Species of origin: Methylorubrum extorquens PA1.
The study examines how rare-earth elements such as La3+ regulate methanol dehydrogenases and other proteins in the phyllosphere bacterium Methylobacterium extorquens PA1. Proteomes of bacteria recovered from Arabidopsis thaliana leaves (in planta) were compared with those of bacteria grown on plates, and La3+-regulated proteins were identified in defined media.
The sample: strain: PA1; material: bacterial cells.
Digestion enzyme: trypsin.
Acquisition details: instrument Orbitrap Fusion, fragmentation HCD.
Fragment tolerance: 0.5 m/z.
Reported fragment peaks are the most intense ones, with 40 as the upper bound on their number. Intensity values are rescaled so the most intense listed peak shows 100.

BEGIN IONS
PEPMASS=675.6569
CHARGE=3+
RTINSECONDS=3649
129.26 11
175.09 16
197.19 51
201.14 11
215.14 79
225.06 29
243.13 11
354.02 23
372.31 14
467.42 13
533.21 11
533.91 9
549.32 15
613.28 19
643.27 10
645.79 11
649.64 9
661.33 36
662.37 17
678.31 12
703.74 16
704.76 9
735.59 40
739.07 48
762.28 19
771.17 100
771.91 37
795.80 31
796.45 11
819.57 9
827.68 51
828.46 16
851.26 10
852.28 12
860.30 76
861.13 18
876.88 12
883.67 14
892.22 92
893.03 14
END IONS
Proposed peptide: EIELADRFENM[Oxidation]GAQMVR
Reliability: 95%
Runners-up: EIELADRFENMGAQM[Oxidation]VR (confidence 5%)
The fragments leave the site open.
Mods: oxidation on M11; Elemental formula: C84H137N25O29S2; Monoisotopic mass: 2023.9455 Da; Precursor error: +1.6 ppm; Explained intensity: 48%; Order not fixed by the main ion series: E1-I2, R7-M11, G12-A13, Q14-M15
Fragment ions for the first candidate: y1 = 175.09, y4 = 533.21, y6 = 661.33, y11^2 = 678.31, y12^2 = 735.59, y13^2 = 771.17, y14^2 = 827.68, y15^2 = 892.22, b2 = 243.13, b3 = 372.31, b15^2 = 876.88, b4-H2O = 467.42, a2 = 215.14, y6 M+1 = 662.37